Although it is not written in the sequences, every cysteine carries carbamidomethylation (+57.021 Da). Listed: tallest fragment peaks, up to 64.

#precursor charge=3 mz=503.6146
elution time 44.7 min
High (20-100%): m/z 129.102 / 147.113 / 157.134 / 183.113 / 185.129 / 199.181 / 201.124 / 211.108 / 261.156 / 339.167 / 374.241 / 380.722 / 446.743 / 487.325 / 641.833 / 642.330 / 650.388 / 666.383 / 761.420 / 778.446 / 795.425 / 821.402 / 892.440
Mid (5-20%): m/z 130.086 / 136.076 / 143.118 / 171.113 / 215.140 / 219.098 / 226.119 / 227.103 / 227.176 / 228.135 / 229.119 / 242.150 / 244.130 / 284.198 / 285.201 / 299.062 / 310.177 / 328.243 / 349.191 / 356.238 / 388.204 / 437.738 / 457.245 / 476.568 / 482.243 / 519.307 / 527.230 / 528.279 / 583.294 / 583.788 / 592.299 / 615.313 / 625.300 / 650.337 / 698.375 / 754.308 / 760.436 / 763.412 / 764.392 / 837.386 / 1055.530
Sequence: ILVQGCHAAAELVK
How sure: 90%
PTMs: only the fixed ones; Molecular formula: C66H113N19O19S; Error: +2.6 ppm; Bond coverage: 5 of 13; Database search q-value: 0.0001; Residues the ladder does not order: G5-V13
Marked peaks: y_1 (147.113), y_10 (1055.530), y_11 2+ (592.299), y_12 2+ (641.833), y_13 2+ (698.375), b_2 (227.176), y_1-H2O (129.102), y_1-NH3 (130.086), y_11-H2O 2+ (583.294), y_11-NH3 2+ (583.788), a_2 (199.181), y_12 2+ isotope (642.330)
Probable second peptide in the scan: EVQYLLNK, 2+, precursor 503.78. Ions: b_2 (229.119), y_2 (261.156), y_3 (374.241), y_4 (487.325), y_5 (650.388), y_6 (778.446)

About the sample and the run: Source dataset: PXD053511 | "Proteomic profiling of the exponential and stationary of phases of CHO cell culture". The sample was obtained from Cricetulus griseus. Digestion enzyme: trypsin. Note that the data were acquired on Orbitrap Eclipse with HCD fragmentation.